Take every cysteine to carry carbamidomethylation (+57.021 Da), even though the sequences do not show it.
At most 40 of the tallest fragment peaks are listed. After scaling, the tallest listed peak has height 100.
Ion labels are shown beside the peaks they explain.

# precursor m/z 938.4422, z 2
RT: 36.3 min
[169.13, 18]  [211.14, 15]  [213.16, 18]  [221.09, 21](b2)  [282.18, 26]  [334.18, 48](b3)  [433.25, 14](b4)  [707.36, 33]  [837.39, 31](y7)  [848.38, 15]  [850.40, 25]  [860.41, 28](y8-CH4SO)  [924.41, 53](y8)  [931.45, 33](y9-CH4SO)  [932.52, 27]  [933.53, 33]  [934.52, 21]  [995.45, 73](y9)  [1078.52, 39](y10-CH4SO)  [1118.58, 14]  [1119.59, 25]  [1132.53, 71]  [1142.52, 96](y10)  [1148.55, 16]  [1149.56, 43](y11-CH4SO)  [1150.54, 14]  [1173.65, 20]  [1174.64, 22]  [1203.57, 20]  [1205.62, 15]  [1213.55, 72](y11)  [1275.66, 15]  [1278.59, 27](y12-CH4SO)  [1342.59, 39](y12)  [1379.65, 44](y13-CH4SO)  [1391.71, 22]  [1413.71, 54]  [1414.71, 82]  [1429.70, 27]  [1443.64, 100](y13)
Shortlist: {"YGLVTEAFASSEDLM[Oxidation]AR": 0.99}
PTMs: oxidation on M15
Intensity explained: 54%
Protein match: 2,3-dehydroadipyl-CoA hydratase (paaF1, A0A0D8FZ04)
Position in protein: 177-193
Taxon: Ferrimicrobium acidiphilum
Residues whose order the peaks leave open: Y1-G2, S11-R17

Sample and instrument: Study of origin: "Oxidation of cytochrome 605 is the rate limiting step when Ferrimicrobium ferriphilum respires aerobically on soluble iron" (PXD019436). Species of origin: Ferrimicrobium acidiphilum DSM 19497. The sample: strain: DSM 19497; material: cells. Digestion protease: trypsin. Instrument used: Orbitrap Fusion. Fragmentation used: HCD.